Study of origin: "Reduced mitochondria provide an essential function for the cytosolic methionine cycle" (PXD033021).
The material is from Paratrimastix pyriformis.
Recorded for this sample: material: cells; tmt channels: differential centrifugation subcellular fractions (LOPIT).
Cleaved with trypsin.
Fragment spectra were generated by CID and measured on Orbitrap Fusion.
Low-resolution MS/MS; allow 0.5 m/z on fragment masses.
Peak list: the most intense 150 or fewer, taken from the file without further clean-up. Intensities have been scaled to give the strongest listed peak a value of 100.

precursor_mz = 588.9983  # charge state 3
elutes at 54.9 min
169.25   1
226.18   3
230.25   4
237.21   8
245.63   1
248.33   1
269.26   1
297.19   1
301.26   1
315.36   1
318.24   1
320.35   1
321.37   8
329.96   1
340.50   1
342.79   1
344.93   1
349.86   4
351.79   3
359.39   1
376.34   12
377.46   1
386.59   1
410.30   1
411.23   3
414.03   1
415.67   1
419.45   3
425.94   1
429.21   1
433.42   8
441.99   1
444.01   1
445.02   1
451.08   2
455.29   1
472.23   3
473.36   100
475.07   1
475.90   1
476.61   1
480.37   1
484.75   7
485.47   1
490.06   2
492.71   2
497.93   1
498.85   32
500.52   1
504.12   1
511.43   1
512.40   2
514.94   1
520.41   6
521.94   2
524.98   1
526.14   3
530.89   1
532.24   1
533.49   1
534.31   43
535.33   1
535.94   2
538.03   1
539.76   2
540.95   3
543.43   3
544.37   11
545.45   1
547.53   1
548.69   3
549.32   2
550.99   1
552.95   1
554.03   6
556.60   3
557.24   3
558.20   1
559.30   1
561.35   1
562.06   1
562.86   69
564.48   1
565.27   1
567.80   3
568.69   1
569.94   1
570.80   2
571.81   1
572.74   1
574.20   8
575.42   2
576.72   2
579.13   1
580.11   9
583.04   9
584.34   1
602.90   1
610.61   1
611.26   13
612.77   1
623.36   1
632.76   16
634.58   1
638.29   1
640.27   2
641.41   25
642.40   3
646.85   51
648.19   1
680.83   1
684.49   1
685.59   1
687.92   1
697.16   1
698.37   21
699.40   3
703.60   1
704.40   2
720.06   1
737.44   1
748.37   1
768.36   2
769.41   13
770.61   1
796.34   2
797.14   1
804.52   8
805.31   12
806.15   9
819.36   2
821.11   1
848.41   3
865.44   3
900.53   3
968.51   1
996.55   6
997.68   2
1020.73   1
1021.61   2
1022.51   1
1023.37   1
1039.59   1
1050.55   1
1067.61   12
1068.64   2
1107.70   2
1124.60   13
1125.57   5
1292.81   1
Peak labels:
mz,ion
376.34,y1
473.36,y2
237.21,y2++
544.37,y3
641.41,y4
321.37,y4++
698.37,y5
349.86,y5++
769.41,y6
900.53,y7
351.79,b4++
865.44,b5
433.42,b5++
996.55,b6
498.85,b6++
1067.61,b7
534.31,b7++
1124.60,b8
562.86,b8++
611.26,b9++
646.85,b10++
848.41,b5-NH3
377.46,y1 M+1
545.45,y3 M+1
642.40,y4 M+1
699.40,y5 M+1
770.61,y6 M+1
997.68,b6 M+1
1068.64,b7 M+1
1125.57,b8 M+1
Call: (tmt)-RTNTYMAGPAPK(tmt)
Estimated probability: 99%
Next best: none in contention
Monoisotopic mass: 1763.9758 Da | Backbone bonds with an ion: 8 of 11 | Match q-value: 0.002 | Protein's organism: Paratrimastix pyriformis | Observed mass: 1763.973 Da